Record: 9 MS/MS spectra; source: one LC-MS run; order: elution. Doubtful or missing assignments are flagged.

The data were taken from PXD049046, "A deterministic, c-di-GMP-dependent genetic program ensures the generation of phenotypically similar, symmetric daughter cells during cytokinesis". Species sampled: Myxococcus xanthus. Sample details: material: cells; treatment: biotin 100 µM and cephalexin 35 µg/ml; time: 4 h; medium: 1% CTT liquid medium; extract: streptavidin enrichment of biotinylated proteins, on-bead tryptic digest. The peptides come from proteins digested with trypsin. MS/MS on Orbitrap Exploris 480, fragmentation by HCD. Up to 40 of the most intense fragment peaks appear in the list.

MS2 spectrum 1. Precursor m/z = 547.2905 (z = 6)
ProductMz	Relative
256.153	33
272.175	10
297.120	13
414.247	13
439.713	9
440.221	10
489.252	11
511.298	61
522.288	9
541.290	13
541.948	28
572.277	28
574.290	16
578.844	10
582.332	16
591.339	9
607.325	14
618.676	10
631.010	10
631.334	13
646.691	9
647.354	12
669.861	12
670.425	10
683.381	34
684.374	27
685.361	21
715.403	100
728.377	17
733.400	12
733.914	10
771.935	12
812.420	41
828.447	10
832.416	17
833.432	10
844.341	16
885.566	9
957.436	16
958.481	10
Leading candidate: RGQGPETTIVHHAAPAPVAASVGVEYTAPAAPR
Estimated confidence: 90%
Molecular formula: C144H228N44O44 | Intensity explained: 39% | Observed mass: 3277.699 Da
Annotated peaks:
* 272.175 = y(2)
* 414.247 = y(4)
* 511.298 = y(5)
* 256.153 = y(5)(2+)
* 582.332 = y(6)
* 683.381 = y(7)
* 828.447 = y(17)(2+)
* 728.377 = b(14)(2+)
* 812.420 = b(16)(2+)
* 541.948 = b(16)(3+)
* 607.325 = b(18)(3+)
* 631.010 = b(19)(3+)

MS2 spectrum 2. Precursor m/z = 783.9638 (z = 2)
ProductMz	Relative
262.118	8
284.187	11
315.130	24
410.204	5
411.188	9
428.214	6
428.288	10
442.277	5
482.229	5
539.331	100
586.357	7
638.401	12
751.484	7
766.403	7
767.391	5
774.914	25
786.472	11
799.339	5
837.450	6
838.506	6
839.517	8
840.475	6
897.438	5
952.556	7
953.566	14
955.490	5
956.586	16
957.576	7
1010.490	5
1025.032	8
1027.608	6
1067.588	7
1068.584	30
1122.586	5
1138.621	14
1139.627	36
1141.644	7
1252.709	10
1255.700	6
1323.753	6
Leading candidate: VLVNNAGITVSAPLAK
Estimated confidence: 99%
Molecular formula: C70H123N19O21 | Intensity explained: 27% | Observed mass: 1565.913 Da
Annotated peaks:
* 428.288 = y(4)
* 586.357 = y(6)
* 786.472 = y(8)
* 956.586 = y(10)
* 1027.608 = y(11)
* 1141.644 = y(12)
* 1255.700 = y(13)
* 1068.584 = b(11)
* 1139.627 = b(12)
Probable second peptide in the scan: QDALADNSLVPPVAR [z=2] - b(3) 315.130, b(4) 428.214, y(4) 442.277, y(5) 539.331, y(6) 638.401, y(7) 751.484, y(9) 952.556, y(10) 1067.588, y(11) 1138.621

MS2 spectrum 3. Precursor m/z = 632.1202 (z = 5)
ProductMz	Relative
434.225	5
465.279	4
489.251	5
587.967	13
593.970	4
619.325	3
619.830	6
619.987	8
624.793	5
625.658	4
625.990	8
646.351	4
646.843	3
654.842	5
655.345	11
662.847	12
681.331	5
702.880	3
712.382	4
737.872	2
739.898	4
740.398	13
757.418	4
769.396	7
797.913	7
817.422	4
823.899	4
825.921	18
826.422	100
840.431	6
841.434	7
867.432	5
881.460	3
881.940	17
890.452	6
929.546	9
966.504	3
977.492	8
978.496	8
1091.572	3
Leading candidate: ATQDIHGAHVM[Oxidation]ALLGDSVTTDHISPAGNIAK
Estimated confidence: 60%
Observed mass: 3155.565 Da
Annotated peaks:
* 757.418 = y(8)
* 662.847 = y(13)(2+)
* 712.382 = y(14)(2+)
* 624.793 = b(12)(2+)
* 681.331 = b(13)(2+)
* 737.872 = b(14)(2+)
* 823.899 = b(16)(2+)
* 740.398 = y(8)-NH3

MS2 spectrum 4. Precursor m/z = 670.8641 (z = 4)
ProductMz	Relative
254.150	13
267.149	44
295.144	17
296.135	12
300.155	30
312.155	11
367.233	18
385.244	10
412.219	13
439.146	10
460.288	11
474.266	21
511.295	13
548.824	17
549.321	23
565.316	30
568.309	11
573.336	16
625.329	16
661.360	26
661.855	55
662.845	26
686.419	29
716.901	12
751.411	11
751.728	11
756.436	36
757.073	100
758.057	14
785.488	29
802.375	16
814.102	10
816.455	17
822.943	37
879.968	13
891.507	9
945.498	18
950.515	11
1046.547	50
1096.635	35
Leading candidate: ELGIPADKVNPNGGAIALGHPLGVSGAR
Estimated confidence: 60%
Observed mass: 2679.427 Da
Annotated peaks:
* 756.436 = y(8)
* 950.515 = y(10)
* 716.901 = y(16)(2+)
* 300.155 = b(3)
Probable second peptide in the scan: QDPDVVLVGELR [z=2] - y(4) 474.266, y(5) 573.336, y(6) 686.419, y(7) 785.488, y(10) 1096.635

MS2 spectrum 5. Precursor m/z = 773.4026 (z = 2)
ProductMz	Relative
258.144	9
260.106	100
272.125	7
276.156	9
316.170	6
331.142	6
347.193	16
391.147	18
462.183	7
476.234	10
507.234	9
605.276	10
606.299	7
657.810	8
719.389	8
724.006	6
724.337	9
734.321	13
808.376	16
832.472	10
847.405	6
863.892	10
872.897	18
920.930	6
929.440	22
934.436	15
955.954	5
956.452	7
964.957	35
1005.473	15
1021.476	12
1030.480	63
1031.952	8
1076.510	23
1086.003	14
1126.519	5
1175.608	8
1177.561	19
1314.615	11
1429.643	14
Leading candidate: AAEVDDIILVGGMSR
Estimated confidence: 90%
Molecular formula: C65H112N18O23S | Intensity explained: 8% | Observed mass: 1544.791 Da
Annotated peaks:
* 507.234 = y(5)
* 606.299 = y(6)
* 719.389 = y(7)
* 832.472 = y(8)
* 1175.608 = y(11)
* 272.125 = b(3)
Probable second peptide in the scan: MQMALESVDHTAASIEEEAEK [z=3] - b(2) 260.106, y(2) 276.156, y(3) 347.193, b(3) 391.147, b(4) 462.183, y(4) 476.234, y(5) 605.276, y(6) 734.321, y(7) 847.405, y(8) 934.436, y(9) 1005.473, y(10) 1076.510, y(11) 1177.561, y(12) 1314.615, y(13) 1429.643

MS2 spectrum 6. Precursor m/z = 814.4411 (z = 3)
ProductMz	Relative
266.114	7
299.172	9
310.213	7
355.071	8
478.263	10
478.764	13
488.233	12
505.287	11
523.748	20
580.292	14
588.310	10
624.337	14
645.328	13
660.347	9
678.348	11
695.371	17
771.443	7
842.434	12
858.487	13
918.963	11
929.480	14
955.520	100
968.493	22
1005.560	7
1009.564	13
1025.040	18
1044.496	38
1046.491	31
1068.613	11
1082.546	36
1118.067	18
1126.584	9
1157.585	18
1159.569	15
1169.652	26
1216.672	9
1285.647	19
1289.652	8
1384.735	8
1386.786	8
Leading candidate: KGGGAPASYDAALLTLPEEQALLR
Estimated confidence: 90%
Molecular formula: C108H177N29O35 | Intensity explained: 38% | Observed mass: 2440.301 Da
Annotated peaks:
* 955.520 = y(8)
* 478.263 = y(8)(2+)
* 1068.613 = y(9)
* 1169.652 = y(10)
* 488.233 = b(11)(2+)
* 1046.491 = b(12)
* 523.748 = b(12)(2+)
* 1159.569 = b(13)
* 580.292 = b(13)(2+)
* 678.348 = b(15)-H2O(2+)

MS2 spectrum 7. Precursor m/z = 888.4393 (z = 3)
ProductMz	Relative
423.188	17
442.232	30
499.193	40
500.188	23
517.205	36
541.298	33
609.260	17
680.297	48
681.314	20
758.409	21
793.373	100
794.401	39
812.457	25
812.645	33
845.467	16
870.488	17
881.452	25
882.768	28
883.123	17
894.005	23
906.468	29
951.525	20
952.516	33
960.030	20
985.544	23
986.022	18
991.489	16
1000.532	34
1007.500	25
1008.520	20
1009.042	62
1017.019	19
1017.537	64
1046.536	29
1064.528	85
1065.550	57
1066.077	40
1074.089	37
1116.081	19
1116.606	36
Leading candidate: EIAQVGTISANGDETIGTIIADAM[Oxidation]EK
Estimated confidence: 90%
Molecular formula: C111H187N29O44S | Intensity explained: 41% | Observed mass: 2662.296 Da
Annotated peaks:
* 423.188 = y(3)
* 609.260 = y(5)
* 680.297 = y(6)
* 793.373 = y(7)
* 906.468 = y(8)
* 1007.500 = y(9)
* 1064.528 = y(10)
* 442.232 = b(4)
* 541.298 = b(5)
* 812.457 = b(8)
* 1000.532 = y(10)-CH4SO
* 1046.536 = y(10)-H2O
* 952.516 = b(10)-H2O
* 882.768 = prec-NH3(3+)

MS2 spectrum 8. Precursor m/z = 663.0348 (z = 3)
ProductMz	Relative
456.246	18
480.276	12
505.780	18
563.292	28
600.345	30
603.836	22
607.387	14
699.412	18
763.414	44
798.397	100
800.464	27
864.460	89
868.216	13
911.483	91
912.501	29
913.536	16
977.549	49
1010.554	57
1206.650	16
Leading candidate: LPAGATATDLVLTVTQM[Oxidation]LR
Estimated confidence: 90%
Molecular formula: C86H151N23O28S | Intensity explained: 79% | Observed mass: 1986.083 Da
Annotated peaks:
* 563.292 = y(4)
* 763.414 = y(6)
* 864.460 = y(7)
* 977.549 = y(8)
* 798.397 = b(9)
* 911.483 = b(10)
* 1010.554 = b(11)
* 600.345 = y(5)-CH4SO
* 699.412 = y(6)-CH4SO
* 800.464 = y(7)-CH4SO
* 480.276 = y(8)-H2O(2+)

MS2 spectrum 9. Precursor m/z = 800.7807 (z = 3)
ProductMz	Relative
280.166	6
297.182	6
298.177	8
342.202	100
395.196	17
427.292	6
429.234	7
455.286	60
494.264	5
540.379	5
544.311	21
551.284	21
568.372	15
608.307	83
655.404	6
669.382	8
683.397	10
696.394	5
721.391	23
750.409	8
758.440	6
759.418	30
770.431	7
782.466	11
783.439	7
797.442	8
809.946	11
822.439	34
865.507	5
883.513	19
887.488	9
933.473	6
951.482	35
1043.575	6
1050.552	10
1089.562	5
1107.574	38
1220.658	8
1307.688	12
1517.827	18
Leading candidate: DILLLDVTPLSLGVETLGGVM[Oxidation]TK
Estimated confidence: 99%
Molecular formula: C107H186N24O35S | Intensity explained: 94% | Observed mass: 2399.320 Da
Annotated peaks:
* 395.196 = y(3)
* 494.264 = y(4)
* 551.284 = y(5)
* 608.307 = y(6)
* 721.391 = y(7)
* 822.439 = y(8)
* 951.482 = y(9)
* 1050.552 = y(10)
* 1107.574 = y(11)
* 1220.658 = y(12)
* 1307.688 = y(13)
* 1517.827 = y(15)
* 759.418 = y(15)(2+)
* 809.946 = y(16)(2+)
* 342.202 = b(3)
* 455.286 = b(4)
* 568.372 = b(5)
* 683.397 = b(6)
* 782.466 = b(7)
* 883.513 = b(8)
* 544.311 = y(6)-CH4SO
* 758.440 = y(8)-CH4SO
* 887.488 = y(9)-CH4SO
* 933.473 = y(9)-H2O
* 1043.575 = y(11)-CH4SO
* 1089.562 = y(11)-H2O
* 750.409 = y(15)-H2O(2+)
* 865.507 = b(8)-H2O
* 427.292 = a(4)
* 540.379 = a(5)
* 655.404 = a(6)
* 280.166 = int VTP-H2O
* 298.177 = int VTP
* 429.234 = int LDVT